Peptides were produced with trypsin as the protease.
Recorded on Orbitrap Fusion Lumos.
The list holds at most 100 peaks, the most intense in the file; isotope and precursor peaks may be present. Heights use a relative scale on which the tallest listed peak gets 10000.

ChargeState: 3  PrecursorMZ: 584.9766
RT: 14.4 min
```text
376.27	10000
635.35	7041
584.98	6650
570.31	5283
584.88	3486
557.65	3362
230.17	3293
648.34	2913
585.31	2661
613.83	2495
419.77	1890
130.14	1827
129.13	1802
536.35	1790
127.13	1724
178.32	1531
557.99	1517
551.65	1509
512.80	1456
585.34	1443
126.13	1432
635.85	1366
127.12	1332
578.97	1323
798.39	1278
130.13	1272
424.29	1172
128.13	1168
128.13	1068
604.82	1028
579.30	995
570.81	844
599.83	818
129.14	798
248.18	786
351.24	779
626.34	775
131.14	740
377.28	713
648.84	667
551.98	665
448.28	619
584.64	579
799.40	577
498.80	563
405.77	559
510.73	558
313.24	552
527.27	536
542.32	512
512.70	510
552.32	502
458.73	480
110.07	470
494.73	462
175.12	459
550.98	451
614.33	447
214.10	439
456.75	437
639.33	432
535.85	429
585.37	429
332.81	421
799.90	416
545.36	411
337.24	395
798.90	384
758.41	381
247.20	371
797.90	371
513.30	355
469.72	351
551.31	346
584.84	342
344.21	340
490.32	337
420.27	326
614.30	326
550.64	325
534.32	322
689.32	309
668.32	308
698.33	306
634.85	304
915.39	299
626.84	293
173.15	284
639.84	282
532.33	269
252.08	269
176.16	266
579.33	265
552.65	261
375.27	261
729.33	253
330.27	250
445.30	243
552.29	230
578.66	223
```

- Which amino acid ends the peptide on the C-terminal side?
  It is lysine (K).

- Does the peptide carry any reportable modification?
  Yes, as follows: a TMT 6/10/11-plex tag on the N-terminus, a TMT 6/10/11-plex tag on K2, trioxidation on C8 and a TMT 6/10/11-plex tag on K9.

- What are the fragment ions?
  [(110.07, "immonium H"), (126.13, "reporter"), (127.12, "reporter"), (127.13, "reporter"), (128.13, "reporter"), (128.13, "reporter"), (129.13, "reporter"), (129.14, "reporter"), (130.13, "reporter"), (130.14, "reporter"), (131.14, "reporter"), (230.17, "whole tag"), (344.21, "b1"), (351.24, "b2++"), (376.27, "y1"), (377.28, "y1 iso1"), (419.77, "b3++"), (420.27, "b3++ iso1"), (448.28, "b4++"), (512.80, "b5++"), (513.30, "b5++ iso1"), (527.27, "y2"), (570.31, "b6++"), (570.81, "b6++ iso1"), (578.97, "parent-H2O+++"), (579.30, "parent-H2O+++ iso1"), (584.98, "parent+++"), (585.31, "parent+++ iso1"), (604.82, "b7-H2O++"), (613.83, "b7++"), (614.30, "y3"), (614.33, "b7++ iso1"), (689.32, "b8++"), (729.33, "y4"), (915.39, "y6")]

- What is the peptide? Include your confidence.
  [TMT6plex]-NK[TMT6plex]HGEDSC[Trioxidation]K[TMT6plex]
Posterior probability: 90%
Runners-up: none in contention

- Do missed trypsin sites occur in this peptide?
  1, namely after K2.